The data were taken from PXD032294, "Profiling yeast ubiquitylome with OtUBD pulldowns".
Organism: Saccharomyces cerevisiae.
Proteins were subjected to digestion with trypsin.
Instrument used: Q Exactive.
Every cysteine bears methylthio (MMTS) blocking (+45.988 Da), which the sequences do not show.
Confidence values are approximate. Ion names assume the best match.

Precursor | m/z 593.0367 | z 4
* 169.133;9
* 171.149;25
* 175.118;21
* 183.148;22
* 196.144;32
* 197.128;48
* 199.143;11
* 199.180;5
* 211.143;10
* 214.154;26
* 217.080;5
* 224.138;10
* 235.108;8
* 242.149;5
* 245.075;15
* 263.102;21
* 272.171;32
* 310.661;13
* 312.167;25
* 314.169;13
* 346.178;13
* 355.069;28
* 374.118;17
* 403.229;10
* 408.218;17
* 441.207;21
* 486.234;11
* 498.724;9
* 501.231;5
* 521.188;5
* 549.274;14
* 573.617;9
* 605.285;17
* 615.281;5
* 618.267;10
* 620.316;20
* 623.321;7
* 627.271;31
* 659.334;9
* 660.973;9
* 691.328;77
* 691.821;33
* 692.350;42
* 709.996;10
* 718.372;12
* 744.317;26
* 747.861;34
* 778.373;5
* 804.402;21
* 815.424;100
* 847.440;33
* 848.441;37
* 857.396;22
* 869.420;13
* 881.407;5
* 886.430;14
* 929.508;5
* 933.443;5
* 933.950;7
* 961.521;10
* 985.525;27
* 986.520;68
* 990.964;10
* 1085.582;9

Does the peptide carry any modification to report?
Modifications to report: none.

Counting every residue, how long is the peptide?
Peptide length = 18 residues.

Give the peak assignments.
175.118 is y1; 623.321 is y4; 312.167 is y4++; 881.407 is y6; 441.207 is y6++; 498.724 is y7++; 627.271 is y9++; 747.861 is y11++; 804.402 is y12++; 933.443 is y14++; 990.964 is y15++; 660.973 is y15+++; 709.996 is y16+++; 242.149 is b2; 618.267 is y9-H2O++; 224.138 is b2-H2O; 486.234 is b4-H2O; 615.281 is b5-H2O; 744.317 is b6-H2O; 857.396 is b7-H2O; 214.154 is a2; 374.118 is internal DEE; 501.231 is internal KQED; 521.188 is internal FDEE; 933.950 is y14++ isotope

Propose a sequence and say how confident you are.
QIFDEELIKQEDEEYRER, 99%

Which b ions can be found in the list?
b2.